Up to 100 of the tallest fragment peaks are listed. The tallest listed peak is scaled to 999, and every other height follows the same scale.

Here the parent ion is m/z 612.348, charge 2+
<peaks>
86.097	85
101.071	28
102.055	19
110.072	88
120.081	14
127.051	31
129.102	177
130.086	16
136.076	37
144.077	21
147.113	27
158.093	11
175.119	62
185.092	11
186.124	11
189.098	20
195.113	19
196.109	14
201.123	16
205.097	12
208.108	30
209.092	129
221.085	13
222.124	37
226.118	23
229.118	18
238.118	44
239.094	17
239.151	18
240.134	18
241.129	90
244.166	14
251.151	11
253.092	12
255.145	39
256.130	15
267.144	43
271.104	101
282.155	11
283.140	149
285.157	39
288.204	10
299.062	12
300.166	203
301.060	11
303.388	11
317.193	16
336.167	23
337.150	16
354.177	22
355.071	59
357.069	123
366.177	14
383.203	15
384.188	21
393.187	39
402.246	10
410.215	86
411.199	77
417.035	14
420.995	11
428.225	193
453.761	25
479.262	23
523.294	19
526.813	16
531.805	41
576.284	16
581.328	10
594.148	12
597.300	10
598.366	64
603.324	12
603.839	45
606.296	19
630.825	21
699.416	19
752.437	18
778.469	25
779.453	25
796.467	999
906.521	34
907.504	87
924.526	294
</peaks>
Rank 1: [+57.0215]-NKQPTPVNIR [more likely than not]
Measured neutral mass: 1222.681 Da
Peak assignments: immonium L/I 86.097; immonium Q 101.071; a1 144.077; y1-NH3 158.093; y1 175.119; int QP 226.118; b2-H2O 282.155; b2-NH3 283.140; y2 288.204; b2 300.166; y3 402.246; b3-H2O 410.215; b3-NH3 411.199; b3 428.225; y8-H2O^2 453.761; y9^2 526.813; y5 598.366; parent-NH3^2 603.839; y6 699.416; y7 796.467; y8-H2O 906.521; y8-NH3 907.504; y8 924.526

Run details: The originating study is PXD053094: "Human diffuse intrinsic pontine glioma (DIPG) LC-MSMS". Biological source: Homo sapiens. Whole-cell lysates of DIPG cells immunoprecipitated with anti-Flag affinity gel, eluates run on SDS-PAGE, Coomassie-stained bands excised, in-gel digested and analysed by LC-MS/MS on a Q Exactive HF; database search against human UniProt at 1% FDR. The sample: material: anti-Flag immunoprecipitate from whole-cell lysate; extract: Flag affinity pull-down, SDS-PAGE gel bands. Digestion: trypsin. Precursors were fragmented using HCD; instrument: Q Exactive HF.